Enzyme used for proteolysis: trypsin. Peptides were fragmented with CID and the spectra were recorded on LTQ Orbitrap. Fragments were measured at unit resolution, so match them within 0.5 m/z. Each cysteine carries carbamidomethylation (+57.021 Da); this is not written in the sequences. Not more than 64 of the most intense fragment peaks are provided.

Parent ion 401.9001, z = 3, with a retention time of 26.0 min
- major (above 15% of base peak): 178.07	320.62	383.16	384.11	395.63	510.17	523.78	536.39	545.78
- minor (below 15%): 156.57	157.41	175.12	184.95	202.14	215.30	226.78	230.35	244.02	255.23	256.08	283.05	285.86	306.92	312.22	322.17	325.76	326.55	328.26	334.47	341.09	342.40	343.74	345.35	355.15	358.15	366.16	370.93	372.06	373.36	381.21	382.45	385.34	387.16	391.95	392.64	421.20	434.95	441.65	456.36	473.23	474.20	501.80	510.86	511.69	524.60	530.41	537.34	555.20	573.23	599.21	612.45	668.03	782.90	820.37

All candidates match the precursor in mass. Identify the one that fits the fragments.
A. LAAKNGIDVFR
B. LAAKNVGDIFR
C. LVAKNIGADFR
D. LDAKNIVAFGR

A.

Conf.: 0.99
Fragment matches: 175.12 = y1, 322.17 = y2, 421.20 = y3, 536.39 = y4, 820.37 = y7, 510.17 = y9^2+, 545.78 = y10^2+, 184.95 = b2, 555.20 = b6, 383.16 = b8-H2O^2+, 334.47 = b7^2+ or y9-H2O^3+